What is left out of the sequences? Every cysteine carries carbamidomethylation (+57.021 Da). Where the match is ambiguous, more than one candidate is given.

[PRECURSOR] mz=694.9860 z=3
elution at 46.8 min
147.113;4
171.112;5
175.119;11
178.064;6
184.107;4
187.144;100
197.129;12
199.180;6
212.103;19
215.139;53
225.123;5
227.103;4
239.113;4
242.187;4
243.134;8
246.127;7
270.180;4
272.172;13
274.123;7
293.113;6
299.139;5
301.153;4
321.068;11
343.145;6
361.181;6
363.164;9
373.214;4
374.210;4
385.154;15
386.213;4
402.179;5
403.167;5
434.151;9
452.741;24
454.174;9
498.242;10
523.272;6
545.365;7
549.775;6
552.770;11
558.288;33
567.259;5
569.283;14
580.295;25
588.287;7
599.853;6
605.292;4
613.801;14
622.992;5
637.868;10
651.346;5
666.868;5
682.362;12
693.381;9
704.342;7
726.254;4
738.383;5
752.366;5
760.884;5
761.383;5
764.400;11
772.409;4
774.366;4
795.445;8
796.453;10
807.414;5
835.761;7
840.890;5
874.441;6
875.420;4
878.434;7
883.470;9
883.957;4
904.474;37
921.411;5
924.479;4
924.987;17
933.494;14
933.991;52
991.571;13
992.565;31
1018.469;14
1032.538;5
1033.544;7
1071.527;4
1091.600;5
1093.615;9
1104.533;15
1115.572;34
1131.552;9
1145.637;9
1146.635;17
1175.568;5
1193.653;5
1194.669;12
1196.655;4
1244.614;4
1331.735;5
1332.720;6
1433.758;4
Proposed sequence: EICCLYEPNPNIGHNPR (almost certain)
Modifications: only the fixed ones
Matched intensity: 33%
Cleavages seen: 14 of 16
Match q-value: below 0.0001
Peak identities: y1 (175.119); y2 (272.172); y3 (386.213); y4 (523.272); y5 (580.295); y6 (693.381); y7 (807.414); y8 (904.474); y8 2+ (452.741); y10 (1115.572); y10 2+ (558.288); y11 (1244.614); y12 2+ (704.342); y13 2+ (760.884); y14 2+ (840.890); b2 (243.134); b3 (403.167); y10-NH3 2+ (549.775); y11-H2O 2+ (613.801); y13-NH3 2+ (752.366); b2-H2O (225.123); b3-H2O (385.154); a2 (215.139); internal ICC (434.151); y13 2+ M+1 (761.383)
Apparently also in the isolation window: TITGFQTHTTPVLLAHGER, 3+, precursor 693.71. Ions: y3 (361.181); y4 (498.242); y5 (569.283); y6 (682.362); y7 (795.445); y9 (991.571)

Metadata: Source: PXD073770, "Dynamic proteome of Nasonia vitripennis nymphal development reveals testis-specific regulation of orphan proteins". The sample was taken from Nasonia vitripennis. Proteins were digested with trypsin. Spectra were acquired on Q Exactive HF.